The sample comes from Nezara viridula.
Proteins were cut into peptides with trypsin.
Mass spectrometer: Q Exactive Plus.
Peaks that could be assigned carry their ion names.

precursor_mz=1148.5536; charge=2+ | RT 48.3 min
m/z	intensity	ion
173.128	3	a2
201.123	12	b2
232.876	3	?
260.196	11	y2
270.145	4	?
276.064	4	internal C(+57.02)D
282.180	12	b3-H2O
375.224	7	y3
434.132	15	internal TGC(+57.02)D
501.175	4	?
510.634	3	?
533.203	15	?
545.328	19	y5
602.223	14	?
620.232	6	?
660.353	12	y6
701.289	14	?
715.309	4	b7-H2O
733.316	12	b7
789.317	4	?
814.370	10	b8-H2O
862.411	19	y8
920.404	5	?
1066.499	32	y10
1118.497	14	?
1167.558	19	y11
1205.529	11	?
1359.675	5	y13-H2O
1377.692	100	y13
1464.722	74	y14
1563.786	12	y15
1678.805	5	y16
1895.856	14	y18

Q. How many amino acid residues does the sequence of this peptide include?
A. 22 amino acid residues.

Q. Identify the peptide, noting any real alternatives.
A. ISVTGC(+57.02)DVSPLTGFSDDGLDLK
Confidence: 99%

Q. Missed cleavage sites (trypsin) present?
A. None were missed.

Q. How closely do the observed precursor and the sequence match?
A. Referenced to the computed m/z of 1148.5543, the error is -0.6 ppm.